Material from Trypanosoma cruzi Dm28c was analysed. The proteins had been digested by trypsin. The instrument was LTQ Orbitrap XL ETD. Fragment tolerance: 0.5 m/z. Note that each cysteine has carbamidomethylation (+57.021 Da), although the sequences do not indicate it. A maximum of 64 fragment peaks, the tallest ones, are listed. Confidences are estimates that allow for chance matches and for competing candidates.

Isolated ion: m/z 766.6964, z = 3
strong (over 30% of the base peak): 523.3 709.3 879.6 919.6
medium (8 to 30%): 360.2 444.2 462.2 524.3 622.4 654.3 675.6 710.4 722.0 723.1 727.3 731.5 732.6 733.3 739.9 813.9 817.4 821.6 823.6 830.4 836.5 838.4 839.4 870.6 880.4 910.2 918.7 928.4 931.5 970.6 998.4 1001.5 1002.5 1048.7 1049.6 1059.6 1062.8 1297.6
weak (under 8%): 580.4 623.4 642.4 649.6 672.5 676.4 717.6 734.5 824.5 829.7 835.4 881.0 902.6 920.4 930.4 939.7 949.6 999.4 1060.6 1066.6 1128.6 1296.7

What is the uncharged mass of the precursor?
2297.067 Da, calculated as (m/z − 1.00728) × 3.

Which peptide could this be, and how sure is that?
MATSAPIYLEGYYESVYNAR
Match confidence: 99%

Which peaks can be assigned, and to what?
360.2 y3, 444.2 b5-18, 462.2 b5, 523.3 y4, 524.3 y4+i, 622.4 y5, 623.4 y5+i, 649.6 b12(2+), 654.3 b7-18, 672.5 b7, 709.3 y6, 722.0 b13-18(2+), 732.6 y12(2+), 813.9 y13(2+), 817.4 b8-18, 835.4 b8, 838.4 y7, 870.6 y14(2+), 879.6 b16-18(2+), 930.4 b9-18, 998.4 y17(2+), 1001.5 y8, 1002.5 y8+i, 1048.7 y18(2+), 1059.6 b10-18, 1060.6 b10-18+i, 1062.8 b19(2+), 1297.6 b12

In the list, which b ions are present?
b5, b7, b8, b12 and b19.

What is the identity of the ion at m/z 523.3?
At m/z 523.3: y4, corresponding to the last 4 residues (YNAR), charge 1+.